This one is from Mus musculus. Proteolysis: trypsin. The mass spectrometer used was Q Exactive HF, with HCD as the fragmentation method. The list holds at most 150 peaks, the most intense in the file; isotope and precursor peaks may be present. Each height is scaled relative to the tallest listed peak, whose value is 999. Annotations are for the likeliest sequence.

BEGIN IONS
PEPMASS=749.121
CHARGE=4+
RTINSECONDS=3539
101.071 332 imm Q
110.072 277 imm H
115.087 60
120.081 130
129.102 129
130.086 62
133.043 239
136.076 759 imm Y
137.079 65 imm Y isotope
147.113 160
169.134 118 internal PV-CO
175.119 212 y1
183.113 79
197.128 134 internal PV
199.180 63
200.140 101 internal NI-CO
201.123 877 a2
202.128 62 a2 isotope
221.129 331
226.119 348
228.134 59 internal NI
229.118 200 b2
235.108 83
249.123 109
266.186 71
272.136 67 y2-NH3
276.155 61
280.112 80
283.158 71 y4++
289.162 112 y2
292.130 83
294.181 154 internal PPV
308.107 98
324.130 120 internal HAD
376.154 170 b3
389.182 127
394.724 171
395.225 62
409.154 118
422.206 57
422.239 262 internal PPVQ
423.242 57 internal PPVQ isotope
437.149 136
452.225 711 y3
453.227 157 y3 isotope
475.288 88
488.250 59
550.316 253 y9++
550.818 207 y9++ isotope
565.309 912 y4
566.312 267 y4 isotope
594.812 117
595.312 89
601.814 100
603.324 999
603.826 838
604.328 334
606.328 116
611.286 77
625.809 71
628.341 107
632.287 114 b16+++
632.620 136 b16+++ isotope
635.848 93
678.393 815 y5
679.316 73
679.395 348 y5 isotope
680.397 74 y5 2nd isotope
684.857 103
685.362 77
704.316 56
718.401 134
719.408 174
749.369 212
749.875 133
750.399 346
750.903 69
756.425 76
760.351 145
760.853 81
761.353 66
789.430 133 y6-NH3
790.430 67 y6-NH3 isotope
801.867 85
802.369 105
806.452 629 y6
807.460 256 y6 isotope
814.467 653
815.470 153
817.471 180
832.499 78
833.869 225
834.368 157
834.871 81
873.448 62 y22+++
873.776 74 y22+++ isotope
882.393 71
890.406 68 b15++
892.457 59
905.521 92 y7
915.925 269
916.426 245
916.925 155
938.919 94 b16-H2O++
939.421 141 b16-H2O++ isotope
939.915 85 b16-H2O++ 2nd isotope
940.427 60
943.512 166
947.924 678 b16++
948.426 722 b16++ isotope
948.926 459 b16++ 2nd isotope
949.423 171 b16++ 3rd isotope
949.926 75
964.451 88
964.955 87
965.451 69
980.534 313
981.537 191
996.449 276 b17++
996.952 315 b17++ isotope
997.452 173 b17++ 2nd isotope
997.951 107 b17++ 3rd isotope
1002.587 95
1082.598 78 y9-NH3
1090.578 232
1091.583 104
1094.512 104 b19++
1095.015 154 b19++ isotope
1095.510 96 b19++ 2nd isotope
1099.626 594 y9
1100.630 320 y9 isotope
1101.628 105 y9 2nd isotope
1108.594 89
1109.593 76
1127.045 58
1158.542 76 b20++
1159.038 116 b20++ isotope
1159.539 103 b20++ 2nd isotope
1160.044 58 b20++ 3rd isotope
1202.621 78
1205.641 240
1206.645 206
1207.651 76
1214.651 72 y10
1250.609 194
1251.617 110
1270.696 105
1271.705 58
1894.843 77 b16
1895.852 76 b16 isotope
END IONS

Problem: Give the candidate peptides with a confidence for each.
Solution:
  DLM(ox)LM(ox)SHLQDNIQHADPPVQILYNR | 99%
Likely also present: TFC(cam)FEPLESQIK, 2+, precursor 749.87. Ions: y1 147.11, b2 249.12, b3 409.15, y4 475.29, y5 604.33, y7 814.47, y8 943.51, y9 1090.58, y10 1250.61